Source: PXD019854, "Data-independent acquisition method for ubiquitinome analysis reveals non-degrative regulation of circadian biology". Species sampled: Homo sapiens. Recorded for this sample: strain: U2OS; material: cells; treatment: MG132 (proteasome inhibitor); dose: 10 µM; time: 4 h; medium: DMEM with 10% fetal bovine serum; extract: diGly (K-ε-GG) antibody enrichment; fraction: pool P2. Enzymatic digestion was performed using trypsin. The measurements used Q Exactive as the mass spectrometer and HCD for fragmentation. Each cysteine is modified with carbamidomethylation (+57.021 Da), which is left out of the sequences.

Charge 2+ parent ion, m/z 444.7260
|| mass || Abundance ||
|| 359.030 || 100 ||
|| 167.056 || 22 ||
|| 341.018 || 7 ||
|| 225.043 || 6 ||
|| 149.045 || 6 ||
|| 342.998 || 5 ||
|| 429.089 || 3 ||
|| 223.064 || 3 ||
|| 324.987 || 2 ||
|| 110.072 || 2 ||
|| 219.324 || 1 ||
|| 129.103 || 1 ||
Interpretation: [-17.0265]-QTTGEK[+114.0429]K
Probability: 50%
Alternative assignments: [-17.0265]-QTTGEKK[+114.0429] (prob. 10%)
Interpreted peaks for the leading candidate: 129.103 y1-H2O+